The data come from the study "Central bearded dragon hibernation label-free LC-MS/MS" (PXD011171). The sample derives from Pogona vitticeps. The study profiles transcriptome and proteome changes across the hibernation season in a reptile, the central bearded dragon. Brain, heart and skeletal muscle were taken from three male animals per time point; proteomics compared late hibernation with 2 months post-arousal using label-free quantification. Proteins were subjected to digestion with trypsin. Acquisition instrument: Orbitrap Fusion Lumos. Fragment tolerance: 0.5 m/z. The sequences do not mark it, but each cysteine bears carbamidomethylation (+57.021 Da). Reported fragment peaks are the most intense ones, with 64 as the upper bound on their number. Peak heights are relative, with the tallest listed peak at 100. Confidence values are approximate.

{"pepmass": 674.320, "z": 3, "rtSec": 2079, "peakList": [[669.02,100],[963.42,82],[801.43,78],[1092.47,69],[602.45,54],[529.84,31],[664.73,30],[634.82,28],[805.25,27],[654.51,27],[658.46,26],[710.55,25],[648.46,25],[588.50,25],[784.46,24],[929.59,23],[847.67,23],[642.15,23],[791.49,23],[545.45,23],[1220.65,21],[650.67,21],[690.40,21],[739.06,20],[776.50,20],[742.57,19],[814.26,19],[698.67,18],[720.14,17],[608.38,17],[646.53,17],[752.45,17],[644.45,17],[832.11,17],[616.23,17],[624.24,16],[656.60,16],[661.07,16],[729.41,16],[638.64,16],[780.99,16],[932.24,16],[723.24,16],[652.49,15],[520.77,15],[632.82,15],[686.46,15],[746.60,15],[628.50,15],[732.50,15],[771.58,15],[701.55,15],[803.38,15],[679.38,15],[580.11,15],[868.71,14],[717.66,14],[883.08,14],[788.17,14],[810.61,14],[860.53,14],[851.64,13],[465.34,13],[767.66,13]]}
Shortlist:
1. RSQSSSGTGDEKQAGPWSR - 90%
Calculated mass: 2019.9358 Da
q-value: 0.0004
Organism: Pogona vitticeps
Observed mass: 2019.938 Da
Residues whose order the peaks leave open: R1-G7, G9-D10, Q13-A14, P16-R19
Annotated peaks:
y4 545.45
y5 602.45
y7 801.43
y8 929.59
y9++ 529.84
b7 690.40
b8 791.49
b10 963.42
b11 1092.47
b12 1220.65
b14++ 710.55